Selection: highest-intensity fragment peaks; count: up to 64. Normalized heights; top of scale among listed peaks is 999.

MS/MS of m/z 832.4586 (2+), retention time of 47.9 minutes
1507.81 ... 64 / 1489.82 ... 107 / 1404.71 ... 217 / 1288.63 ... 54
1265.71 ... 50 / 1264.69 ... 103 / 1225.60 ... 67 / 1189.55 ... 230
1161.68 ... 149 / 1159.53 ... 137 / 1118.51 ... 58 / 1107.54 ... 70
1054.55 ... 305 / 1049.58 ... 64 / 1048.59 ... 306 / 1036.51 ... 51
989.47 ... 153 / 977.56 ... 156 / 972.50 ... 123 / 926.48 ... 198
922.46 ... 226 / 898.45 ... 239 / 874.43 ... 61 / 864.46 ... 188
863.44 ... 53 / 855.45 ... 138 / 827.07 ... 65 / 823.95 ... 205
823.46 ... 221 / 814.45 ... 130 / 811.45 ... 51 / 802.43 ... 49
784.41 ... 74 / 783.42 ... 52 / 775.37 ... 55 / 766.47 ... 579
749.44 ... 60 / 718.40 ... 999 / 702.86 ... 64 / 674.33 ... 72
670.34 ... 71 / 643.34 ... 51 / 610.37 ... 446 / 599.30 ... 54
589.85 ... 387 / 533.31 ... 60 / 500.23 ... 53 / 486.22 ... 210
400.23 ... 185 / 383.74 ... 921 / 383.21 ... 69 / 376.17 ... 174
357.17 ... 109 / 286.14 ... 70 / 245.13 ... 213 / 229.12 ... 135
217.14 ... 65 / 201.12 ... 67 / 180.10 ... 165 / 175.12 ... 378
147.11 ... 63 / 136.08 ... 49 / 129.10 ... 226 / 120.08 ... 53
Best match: VEGAEIALDRPLPAGR (0.99)
Modifications: none
Formula: C72H122N22O23
Precursor error: -1.6 ppm
Intensity explained: 56%
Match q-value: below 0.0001
Observed mass: 1662.903 Da
Residues whose order the peaks leave open: V1-E2, P11-L12, P13-G15
Explained peaks:
- 175.12: y1
- 201.12: a2
- 229.12: b2
- 286.14: b3
- 357.17: b4
- 383.21: y4-NH3
- 400.23: y4
- 486.22: b5
- 533.31: y10²⁺
- 589.85: y11²⁺
- 599.30: b6
- 610.37: y6
- 670.34: b7
- 718.40: y14²⁺
- 749.44: y7-NH3
- 766.47: y7
- 783.42: b8
- 823.46: parent-H2O²⁺
- 823.95: parent-NH3²⁺
- 864.46: y8-NH3
- 898.45: b9
- 977.56: y9-NH3
- 1048.59: y10-NH3
- 1054.55: b10
- 1161.68: y11-NH3
- 1264.69: b12
- 1489.82: b15

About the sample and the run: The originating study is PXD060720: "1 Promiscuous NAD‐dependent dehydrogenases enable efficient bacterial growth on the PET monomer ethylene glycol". The sample was sourced from Paracoccus denitrificans SD1. Conditions of this sample: material: cells. The protein sample was treated with trypsin for digestion. The instrument in this experiment was Orbitrap Exploris 480; ions were fragmented by HCD.